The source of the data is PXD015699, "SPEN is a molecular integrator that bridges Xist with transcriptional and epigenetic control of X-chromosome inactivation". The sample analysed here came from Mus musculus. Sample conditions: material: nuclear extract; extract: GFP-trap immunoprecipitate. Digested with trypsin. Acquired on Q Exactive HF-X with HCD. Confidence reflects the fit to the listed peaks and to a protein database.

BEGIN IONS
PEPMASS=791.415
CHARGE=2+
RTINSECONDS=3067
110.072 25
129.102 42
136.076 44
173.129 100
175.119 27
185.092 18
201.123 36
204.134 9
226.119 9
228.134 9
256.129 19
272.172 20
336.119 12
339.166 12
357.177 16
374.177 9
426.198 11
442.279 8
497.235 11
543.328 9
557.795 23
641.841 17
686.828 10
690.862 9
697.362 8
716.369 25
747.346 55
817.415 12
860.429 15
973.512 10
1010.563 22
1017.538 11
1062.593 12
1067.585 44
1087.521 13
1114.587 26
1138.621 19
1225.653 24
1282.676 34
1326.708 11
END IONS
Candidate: SPATSAGPEQLTGLPR
Estimated probability: 0.99
Mods: none
Monoisotopic mass: 1580.8158 Da
Share of listed intensity explained: 35%
Cleavages seen: 10 of 15
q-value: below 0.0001
Source protein: Mex3 RNA binding family member A (Mex3a, G3UYU0)
Position in protein: 427-442
Order not fixed by the main ion series: S1-P2, P8-L11, G13-L14
Ion assignments: 175.119 y1; 185.092 b2; 226.119 AGP internal; 228.134 a3; 256.129 b3; 272.172 y2; 339.166 b4-H2O; 357.177 b4; 426.198 b5-H2O; 442.279 y4; 497.235 b6-H2O; 543.328 y5; 690.862 y14-NH3++; 1010.563 y9; 1067.585 y10; 1138.621 y11; 1225.653 y12; 1326.708 y13
Looks chimeric with: SIYGDAEVQEPAPSLTPSRGDGK [z=3] - 201.123 b2; 204.134 y2; 716.369 y7; 817.415 y8; 1017.538 y10; 1114.587 y11; 1282.676 y13